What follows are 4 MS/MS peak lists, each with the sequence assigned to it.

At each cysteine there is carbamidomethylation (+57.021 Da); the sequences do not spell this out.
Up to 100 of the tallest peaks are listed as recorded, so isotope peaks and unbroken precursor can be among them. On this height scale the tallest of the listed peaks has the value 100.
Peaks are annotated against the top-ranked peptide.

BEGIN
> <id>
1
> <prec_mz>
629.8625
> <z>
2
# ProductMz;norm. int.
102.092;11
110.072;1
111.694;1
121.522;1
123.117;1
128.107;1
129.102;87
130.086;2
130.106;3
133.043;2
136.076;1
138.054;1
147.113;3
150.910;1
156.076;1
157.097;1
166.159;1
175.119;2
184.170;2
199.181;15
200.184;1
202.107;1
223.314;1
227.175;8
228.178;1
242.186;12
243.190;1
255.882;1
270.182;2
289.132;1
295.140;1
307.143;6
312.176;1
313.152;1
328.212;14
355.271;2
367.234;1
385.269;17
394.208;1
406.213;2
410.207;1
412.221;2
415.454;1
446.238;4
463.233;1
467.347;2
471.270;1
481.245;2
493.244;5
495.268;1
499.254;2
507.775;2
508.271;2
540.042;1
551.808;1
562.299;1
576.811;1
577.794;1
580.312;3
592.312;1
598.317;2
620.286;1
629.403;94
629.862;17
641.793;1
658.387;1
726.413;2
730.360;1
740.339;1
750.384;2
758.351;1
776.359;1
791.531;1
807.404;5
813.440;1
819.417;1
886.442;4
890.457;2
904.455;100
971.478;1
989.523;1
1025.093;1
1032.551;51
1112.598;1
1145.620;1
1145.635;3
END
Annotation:
147.11  y1+
307.14  y2+
406.21  y3+
493.24  y4+
592.31  y5+
750.38  y7+
807.40  y8+
904.46  y9+
1032.55  y10+
1145.64  y11+
227.18  b2+
355.27  b3+
129.10  y1-H2O+
130.09  y1-NH3+
289.13  y2-H2O+
886.44  y9-H2O+
507.78  y10-H2O++
508.27  y10-NH3++
199.18  a2+
629.86  parent++
242.19  internal LK
313.15  internal PGGT
412.22  internal PGGTV
499.25  internal PGGTVS
133.04  immonium C(cam)
130.11  y1-H2O+ iso1
200.18  a2+ iso1
228.18  b2+ iso1
243.19  internal LK iso1
Candidates, best first:
- ILKPGGTVSVCK	very high, 99%

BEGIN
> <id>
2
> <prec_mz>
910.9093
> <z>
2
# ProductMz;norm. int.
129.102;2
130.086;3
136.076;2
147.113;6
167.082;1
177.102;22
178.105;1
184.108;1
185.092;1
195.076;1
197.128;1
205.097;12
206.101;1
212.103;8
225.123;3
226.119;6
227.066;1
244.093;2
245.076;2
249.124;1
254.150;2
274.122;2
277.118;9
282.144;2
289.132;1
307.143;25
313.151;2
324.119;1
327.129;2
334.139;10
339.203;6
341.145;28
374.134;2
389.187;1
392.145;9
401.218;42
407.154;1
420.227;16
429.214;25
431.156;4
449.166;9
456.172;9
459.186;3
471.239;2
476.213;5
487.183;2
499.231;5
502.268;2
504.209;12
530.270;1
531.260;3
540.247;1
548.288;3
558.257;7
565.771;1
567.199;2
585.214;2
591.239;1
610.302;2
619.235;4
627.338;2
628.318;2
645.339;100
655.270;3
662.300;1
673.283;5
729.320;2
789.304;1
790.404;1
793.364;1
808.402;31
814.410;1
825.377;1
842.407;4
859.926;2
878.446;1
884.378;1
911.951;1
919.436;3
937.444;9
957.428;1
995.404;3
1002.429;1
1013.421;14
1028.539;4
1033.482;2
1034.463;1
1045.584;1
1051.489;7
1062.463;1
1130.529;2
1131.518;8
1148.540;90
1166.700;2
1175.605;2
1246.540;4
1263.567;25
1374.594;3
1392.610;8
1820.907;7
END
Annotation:
147.11  y1+
307.14  y2+
420.23  y3+
548.29  y4+
645.34  y5+
808.40  y6+
937.44  y7+
1051.49  y8+
1148.54  y9+
1263.57  y10+
1392.61  y11+
225.12  b2+
282.14  b3+
429.21  b4+
558.26  b5+
673.28  b6+
884.38  b8+
1013.42  b9+
129.10  y1-H2O+
130.09  y1-NH3+
289.13  y2-H2O+
531.26  y4-NH3+
628.32  y5-NH3+
919.44  y7-H2O+
1033.48  y8-H2O+
1034.46  y8-NH3+
1130.53  y9-H2O+
1131.52  y9-NH3+
565.77  y9-H2O++
1246.54  y10-NH3+
1374.59  y11-H2O+
540.25  b5-H2O+
655.27  b6-H2O+
995.40  b9-H2O+
197.13  a2+
254.15  a3+
401.22  a4+
177.10  internal GF-CO
184.11  internal PN-CO
205.10  internal GF
212.10  internal PN
226.12  internal PQ
227.07  internal ED-H2O
244.09  internal NE
245.08  internal ED
249.12  internal FE-CO
274.12  internal LC
277.12  internal FE
327.13  internal DPN
334.14  internal GFE
339.20  internal PQL
341.15  internal PNE
374.13  internal FED-H2O
392.15  internal FED
407.15  internal NEY
449.17  internal GFED
456.17  internal EDPN
499.23  internal PQLC
502.27  internal YPQL
504.21  internal PNEY
729.32  internal PNEYPQ
136.08  immonium Y
178.11  internal GF-CO iso1
206.10  internal GF iso1
Candidates, best first:
- [Gln->pyro-Glu]-QLGFEDPNEYPQLCK	very high, 99%

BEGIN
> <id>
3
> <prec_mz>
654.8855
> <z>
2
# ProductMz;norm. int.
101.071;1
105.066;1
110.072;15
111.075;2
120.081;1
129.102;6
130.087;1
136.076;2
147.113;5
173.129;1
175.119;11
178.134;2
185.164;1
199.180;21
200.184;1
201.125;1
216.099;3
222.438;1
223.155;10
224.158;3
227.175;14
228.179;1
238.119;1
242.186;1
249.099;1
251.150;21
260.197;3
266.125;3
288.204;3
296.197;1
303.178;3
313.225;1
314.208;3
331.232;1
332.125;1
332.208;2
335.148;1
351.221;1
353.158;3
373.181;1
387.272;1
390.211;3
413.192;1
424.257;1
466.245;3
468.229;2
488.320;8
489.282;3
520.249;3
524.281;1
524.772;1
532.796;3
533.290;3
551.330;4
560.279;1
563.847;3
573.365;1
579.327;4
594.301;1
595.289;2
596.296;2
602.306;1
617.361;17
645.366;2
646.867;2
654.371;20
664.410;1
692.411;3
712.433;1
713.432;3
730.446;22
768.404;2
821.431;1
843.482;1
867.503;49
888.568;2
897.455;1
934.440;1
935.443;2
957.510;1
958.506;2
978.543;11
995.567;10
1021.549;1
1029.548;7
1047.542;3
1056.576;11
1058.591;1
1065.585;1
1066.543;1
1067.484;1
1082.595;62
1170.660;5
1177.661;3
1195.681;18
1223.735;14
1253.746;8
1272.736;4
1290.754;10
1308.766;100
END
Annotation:
175.12  y1+
288.20  y2+
387.27  y3+
488.32  y4+
617.36  y5+
730.45  y6+
867.50  y7+
995.57  y8+
1082.60  y9+
1195.68  y10+
227.18  b2+
314.21  b3+
579.33  b5+
692.41  b6+
712.43  y6-H2O+
978.54  y8-NH3+
489.28  y8-H2O++
532.80  y9-H2O++
533.29  y9-NH3++
1177.66  y10-H2O+
296.20  b3-H2O+
424.26  b4-H2O+
199.18  a2+
551.33  a5+
664.41  a6+
1308.77  parent+
173.13  internal LS-CO
201.13  internal LS
216.10  internal SQ
223.16  internal HL-CO
251.15  internal HL
266.13  internal QH
335.15  internal SQH-H2O
353.16  internal SQH
466.25  internal LSQH
101.07  immonium Q
110.07  immonium H
111.08  immonium H iso1
200.18  a2+ iso1
224.16  internal HL-CO iso1
228.18  b2+ iso1
Candidates, best first:
- LLSQHLETVIR	very high, 99%

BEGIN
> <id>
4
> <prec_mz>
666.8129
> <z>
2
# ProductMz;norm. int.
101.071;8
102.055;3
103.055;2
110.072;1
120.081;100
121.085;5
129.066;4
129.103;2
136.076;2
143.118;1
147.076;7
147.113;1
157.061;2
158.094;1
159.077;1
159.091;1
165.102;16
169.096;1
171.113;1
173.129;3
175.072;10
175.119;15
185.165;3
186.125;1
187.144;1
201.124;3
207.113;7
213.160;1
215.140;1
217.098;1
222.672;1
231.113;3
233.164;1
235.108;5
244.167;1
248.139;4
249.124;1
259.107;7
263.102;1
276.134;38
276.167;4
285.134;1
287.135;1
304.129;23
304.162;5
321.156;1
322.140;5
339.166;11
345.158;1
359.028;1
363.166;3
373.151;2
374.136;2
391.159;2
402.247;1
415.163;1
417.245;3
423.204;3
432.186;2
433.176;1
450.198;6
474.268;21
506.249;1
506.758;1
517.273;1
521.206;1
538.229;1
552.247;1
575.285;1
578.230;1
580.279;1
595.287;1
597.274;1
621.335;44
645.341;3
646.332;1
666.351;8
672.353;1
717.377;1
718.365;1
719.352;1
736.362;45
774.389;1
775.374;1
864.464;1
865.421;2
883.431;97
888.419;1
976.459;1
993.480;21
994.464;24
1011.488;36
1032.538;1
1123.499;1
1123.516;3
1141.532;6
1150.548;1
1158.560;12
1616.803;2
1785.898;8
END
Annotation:
175.12  y1+
304.16  y2+
417.25  y3+
474.27  y4+
621.34  y5+
736.36  y6+
883.43  y7+
1011.49  y8+
506.25  y8++
1158.56  y9+
175.07  b2+
322.14  b3+
450.20  b4+
158.09  y1-NH3+
287.14  y2-NH3+
865.42  y7-H2O+
993.48  y8-H2O+
994.46  y8-NH3+
1141.53  y9-NH3+
157.06  b2-H2O+
304.13  b3-H2O+
432.19  b4-H2O+
433.18  b4-NH3+
147.08  a2+
143.12  internal GL-CO
171.11  internal GL
207.11  internal SF-CO
217.10  internal SF-H2O
235.11  internal SF
248.14  internal FQ-CO
263.10  internal FD
276.13  internal FQ
345.16  internal SFQ-H2O
363.17  internal SFQ
391.16  internal QFD
423.20  internal FQF
538.23  internal FQFD
101.07  immonium Q
102.06  immonium E
120.08  immonium F
121.09  immonium F iso1
Candidates, best first:
- SSFQFDFGLER	very high, 99%

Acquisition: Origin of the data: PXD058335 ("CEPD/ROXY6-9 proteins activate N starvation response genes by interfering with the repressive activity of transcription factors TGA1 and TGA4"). Organism: Arabidopsis thaliana. Digestion was done with trypsin. What were the spectra measured on? Q Exactive HF. Fragment peaks have been charge-reduced to 1+ wherever their charge could be determined.